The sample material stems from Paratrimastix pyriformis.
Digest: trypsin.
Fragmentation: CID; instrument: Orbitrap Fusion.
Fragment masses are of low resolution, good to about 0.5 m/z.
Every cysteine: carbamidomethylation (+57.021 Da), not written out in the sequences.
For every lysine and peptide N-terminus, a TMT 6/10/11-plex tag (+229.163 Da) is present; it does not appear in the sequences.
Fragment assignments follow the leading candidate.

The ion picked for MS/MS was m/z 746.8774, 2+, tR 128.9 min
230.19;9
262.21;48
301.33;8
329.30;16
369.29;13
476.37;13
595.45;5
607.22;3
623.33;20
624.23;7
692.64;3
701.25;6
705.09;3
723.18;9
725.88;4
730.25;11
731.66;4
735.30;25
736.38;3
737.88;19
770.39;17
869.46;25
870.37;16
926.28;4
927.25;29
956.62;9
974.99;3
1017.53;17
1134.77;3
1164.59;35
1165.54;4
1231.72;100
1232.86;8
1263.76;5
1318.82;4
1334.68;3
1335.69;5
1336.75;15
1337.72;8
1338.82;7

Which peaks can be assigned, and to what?
m/z 262.21: y2 +SR
m/z 723.18: y6
m/z 1017.53: y8 +FF
m/z 1164.59: y9 +F
m/z 329.30: b1 +V
m/z 476.37: b2 +F
m/z 623.33: b3 +F
m/z 770.39: b4 +F
m/z 869.46: b5 +V
m/z 956.62: b6 +S
m/z 1231.72: b8 +CD
m/z 1318.82: b9 +S
m/z 607.22: y5-17
m/z 301.33: a1
m/z 595.45: a3
m/z 737.88: precursor-18^2+
m/z 1165.54: y9 iso1
m/z 1232.86: b8 iso1

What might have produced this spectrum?
VFFFVSCDSR - 99%

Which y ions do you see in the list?
y2, y6, y8 and y9.